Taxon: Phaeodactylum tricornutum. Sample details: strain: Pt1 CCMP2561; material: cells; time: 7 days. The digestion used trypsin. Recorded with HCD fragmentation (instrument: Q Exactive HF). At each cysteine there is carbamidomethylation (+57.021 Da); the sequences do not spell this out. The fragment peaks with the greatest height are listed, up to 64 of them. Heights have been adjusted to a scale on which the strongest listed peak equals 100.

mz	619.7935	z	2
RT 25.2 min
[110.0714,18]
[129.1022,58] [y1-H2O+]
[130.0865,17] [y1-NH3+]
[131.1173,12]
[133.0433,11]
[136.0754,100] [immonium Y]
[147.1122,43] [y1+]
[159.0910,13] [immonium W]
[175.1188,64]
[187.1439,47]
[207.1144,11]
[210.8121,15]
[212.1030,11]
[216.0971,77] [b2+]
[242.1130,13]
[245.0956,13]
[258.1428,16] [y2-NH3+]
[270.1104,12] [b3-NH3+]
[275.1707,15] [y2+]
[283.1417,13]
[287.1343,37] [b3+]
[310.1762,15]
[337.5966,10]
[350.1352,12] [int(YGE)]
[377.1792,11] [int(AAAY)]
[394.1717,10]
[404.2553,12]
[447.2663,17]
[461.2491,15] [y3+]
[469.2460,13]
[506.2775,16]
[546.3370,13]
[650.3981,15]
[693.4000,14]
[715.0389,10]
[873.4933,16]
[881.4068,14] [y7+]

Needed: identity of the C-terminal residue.
Lysine, K.

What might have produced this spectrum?
TNAAAYGEWQK
Certainty: almost certain, 99%

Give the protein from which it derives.
Transketolase (PTTT1_LOCUS46362, A0A8J9SVE5), residues 319 to 329.

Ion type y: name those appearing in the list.
y1, y2, y3 and y7.

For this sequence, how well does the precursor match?
The mass error is -0.2 ppm, as the calculated m/z is 619.7937.

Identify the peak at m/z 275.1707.
m/z 275.1707 corresponds to y2+, i.e. the last 2 residues (QK), charge 1+.